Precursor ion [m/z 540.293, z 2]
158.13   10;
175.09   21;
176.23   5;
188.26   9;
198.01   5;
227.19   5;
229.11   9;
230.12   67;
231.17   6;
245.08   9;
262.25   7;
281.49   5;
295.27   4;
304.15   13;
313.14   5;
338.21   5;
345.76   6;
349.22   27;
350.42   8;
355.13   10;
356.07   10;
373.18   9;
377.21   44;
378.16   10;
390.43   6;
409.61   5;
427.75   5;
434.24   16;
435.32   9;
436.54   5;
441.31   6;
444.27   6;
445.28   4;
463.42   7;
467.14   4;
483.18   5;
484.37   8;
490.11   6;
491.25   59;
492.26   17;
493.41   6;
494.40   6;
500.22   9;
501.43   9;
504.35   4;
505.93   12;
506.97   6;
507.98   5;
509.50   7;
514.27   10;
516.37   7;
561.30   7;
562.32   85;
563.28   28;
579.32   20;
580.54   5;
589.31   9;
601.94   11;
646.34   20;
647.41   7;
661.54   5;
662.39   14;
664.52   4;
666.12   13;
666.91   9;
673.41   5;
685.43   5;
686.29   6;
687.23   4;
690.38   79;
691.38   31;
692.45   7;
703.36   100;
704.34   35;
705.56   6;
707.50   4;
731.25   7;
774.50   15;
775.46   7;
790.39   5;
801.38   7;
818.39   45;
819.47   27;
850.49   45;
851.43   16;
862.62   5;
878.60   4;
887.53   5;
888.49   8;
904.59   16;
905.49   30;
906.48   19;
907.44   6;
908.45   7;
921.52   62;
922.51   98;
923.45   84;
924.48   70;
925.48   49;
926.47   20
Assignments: 175.09 y1, 262.25 y2, 589.31 y5, 646.34 y6, 703.36 y7, 377.21 b1, 434.24 b2, 491.25 b3, 562.32 b4, 690.38 b5, 818.39 b6, 905.49 b7, 158.13 y1-NH3, 245.08 y2-NH3, 373.18 y3-NH3, 500.22 y4-H2O, 685.43 y7-H2O, 686.29 y7-NH3, 673.41 b5-NH3, 801.38 b6-NH3, 887.53 b7-H2O, 888.49 b7-NH3, 349.22 a1, 662.39 a5, 378.16 b1 isotope, 492.26 b3 isotope, 563.28 b4 isotope, 647.41 y6 isotope, 691.38 b5 isotope, 704.34 y7 isotope, 819.47 b6 isotope, 906.48 b7 isotope
Rank 1: (tmt)-FGGAQQSR 99%
Mods: a TMT 6/10/11-plex tag on the N-terminus | Calculated mass: 1078.5722 Da | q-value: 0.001 | Protein match: Nascent polypeptide-associated complex subunit beta (PECAL_4P08620, A0A8J2WZC4) | Taxon: Pelagomonas calceolata | Measured neutral mass: 1078.571 Da | Order taken from the database: none

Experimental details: Material from Pelagomonas calceolata was analysed. Sample conditions: strain: CCMP1756; material: cells; medium: Aquil synthetic seawater; mixed conditions: iron replete, deplete and resupply at high and low light, day and night, plus pooled reference; fraction: 10. Enzyme: trypsin. Acquired on LTQ Orbitrap Velos with CID. MS2 resolution: low (0.5 m/z tolerance).